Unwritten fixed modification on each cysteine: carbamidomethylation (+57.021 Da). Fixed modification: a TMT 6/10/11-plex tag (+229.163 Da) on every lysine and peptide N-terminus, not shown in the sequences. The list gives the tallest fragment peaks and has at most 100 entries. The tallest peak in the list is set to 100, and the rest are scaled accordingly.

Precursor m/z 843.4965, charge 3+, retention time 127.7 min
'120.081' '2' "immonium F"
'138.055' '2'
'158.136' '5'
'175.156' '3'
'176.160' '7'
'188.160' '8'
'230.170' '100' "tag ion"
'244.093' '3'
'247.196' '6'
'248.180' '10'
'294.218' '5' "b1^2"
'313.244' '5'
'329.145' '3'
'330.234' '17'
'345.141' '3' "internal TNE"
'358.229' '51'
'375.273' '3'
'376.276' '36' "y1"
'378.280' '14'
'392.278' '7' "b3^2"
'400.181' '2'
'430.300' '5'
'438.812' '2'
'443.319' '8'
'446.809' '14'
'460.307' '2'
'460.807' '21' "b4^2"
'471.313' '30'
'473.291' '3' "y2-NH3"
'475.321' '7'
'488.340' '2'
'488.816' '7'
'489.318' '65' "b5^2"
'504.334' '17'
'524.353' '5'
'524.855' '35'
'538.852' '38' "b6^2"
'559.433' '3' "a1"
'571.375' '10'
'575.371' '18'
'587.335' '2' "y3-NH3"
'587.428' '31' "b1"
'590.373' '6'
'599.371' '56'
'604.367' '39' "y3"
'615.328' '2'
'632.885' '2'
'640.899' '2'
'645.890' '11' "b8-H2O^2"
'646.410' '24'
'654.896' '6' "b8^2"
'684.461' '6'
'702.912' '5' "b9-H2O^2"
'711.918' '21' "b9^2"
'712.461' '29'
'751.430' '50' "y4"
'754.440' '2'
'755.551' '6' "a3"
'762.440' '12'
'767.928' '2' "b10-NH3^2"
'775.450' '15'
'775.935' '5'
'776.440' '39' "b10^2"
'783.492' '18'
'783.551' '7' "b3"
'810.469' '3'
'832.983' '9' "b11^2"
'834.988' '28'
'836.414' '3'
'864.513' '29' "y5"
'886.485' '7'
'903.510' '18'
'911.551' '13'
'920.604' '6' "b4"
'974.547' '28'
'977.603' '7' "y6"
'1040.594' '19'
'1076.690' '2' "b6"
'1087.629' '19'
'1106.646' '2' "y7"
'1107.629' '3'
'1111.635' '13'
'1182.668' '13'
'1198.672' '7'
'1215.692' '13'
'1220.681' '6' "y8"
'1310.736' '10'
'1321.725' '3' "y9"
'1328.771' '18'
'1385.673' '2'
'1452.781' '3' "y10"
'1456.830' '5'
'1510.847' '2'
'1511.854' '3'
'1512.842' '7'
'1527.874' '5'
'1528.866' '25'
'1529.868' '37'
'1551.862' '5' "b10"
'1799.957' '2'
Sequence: KPVHGVMTNEIIFNNK - fairly high
Mods: only the fixed ones
Monoisotopic mass: 2527.4553 Da
Error: +4.9 ppm
Matched intensity: 42%
Bond coverage: 13 of 15
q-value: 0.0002
Protein match: Mucin-5AC (MUC5AC, P98088)
Residues: 4993-5008

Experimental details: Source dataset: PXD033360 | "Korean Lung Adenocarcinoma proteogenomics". In terms of species, the sample is from Homo sapiens. Conditions of this sample: material: lung tissue; clinical group: never-smoker lung adenocarcinoma without EGFR or ALK alteration; extract: tryptic peptides, high-pH reversed-phase fraction, global proteome; fraction: 21. The proteins had been digested by trypsin. How were the spectra acquired? On Q Exactive, using HCD.